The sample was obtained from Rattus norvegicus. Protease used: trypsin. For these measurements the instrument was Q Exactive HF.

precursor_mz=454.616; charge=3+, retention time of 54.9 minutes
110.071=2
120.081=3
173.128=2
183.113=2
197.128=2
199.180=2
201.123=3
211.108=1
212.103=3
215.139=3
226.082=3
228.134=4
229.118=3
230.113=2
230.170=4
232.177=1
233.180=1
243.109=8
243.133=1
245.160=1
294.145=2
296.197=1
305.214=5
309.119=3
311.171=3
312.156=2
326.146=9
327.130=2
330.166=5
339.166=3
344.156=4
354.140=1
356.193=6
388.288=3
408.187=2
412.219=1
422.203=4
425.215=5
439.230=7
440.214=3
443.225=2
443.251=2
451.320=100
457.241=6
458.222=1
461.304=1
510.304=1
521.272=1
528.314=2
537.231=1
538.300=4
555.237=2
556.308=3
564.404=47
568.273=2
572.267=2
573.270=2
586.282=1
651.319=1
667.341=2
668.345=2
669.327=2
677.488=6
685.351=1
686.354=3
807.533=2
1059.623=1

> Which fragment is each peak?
{"451.320": "y1+ +K[TMTpro]", "564.404": "y2+ +L", "677.488": "y3+ +I", "228.134": "b2+ +IN", "356.193": "b3+ +Q", "457.241": "b4+ +T", "556.308": "b5+ +V", "685.351": "b6+ +E", "211.108": "b2-NH3+", "339.166": "b3-NH3+", "439.230": "b4-H2O+", "440.214": "b4-NH3+", "538.300": "b5-H2O+", "667.341": "b6-H2O+", "528.314": "a5+", "173.128": "internal-TV-CO", "183.113": "internal-TV-H2O", "201.123": "internal-TV", "212.103": "internal-QT-H2O", "215.139": "internal-EI-CO", "229.118": "internal-VE", "230.113": "internal-QT", "243.109": "internal-NQ", "243.133": "internal-EI", "312.156": "internal-TVE-H2O", "326.146": "internal-NQT-H2O", "330.166": "internal-TVE", "344.156": "internal-NQT", "443.225": "internal-NQTV", "443.251": "internal-TVEI", "458.222": "internal-QTVE", "305.214": "whole tag"}

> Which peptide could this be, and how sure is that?
* INQTVEILK[TMTpro] (confidence 99%)

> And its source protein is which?
Septin-5 (Septin5, Q9JJM9), residues 82 to 90; the same sequence is also encoded elsewhere (other genes: 1).

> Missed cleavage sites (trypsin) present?
There are none.